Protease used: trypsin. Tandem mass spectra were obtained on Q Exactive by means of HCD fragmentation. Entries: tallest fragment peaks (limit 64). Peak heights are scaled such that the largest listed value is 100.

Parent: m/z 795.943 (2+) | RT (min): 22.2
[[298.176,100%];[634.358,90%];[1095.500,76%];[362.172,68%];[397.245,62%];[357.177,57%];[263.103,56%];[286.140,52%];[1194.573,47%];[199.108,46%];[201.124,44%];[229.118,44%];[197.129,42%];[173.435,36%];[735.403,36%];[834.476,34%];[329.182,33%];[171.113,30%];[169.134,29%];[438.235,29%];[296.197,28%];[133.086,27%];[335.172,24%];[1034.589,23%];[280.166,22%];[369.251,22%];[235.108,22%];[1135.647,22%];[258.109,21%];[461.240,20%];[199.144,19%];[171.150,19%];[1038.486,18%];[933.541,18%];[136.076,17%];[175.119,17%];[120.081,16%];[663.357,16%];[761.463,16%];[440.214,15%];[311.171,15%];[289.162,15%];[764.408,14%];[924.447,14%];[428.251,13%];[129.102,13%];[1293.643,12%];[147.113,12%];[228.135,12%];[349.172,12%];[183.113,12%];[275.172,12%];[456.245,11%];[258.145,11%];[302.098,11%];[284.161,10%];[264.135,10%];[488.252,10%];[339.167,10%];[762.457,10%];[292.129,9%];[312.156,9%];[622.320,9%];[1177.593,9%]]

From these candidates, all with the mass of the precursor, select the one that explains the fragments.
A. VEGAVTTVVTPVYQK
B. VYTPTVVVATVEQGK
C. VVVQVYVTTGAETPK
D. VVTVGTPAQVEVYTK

Candidate A, VEGAVTTVVTPVYQK. How many b and y ions does each candidate match? 13 for A, 2 for B, 3 for C and 2 for D.

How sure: 99%
Peak annotations: 298.18 is int. VTP; 634.36 is y5; 397.25 is int. VVTP; 357.18 is b4; 286.14 is b3; 201.12 is a2; 229.12 is b2; 735.40 is y6; 834.48 is y7; 329.18 is a4; 438.24 is y3; 1034.59 is y9; 280.17 is int. VTP-H2O; 1135.65 is y10; 258.11 is int. EGA; 461.24 is int. TPVY; 933.54 is y8; 136.08 is immonium Y; 428.25 is a5; 129.10 is y1-H2O; 147.11 is y1; 228.14 is int. GAV; 275.17 is y2; 456.25 is b5; 258.15 is a3; 488.25 is int. PVYQ; 339.17 is b4-H2O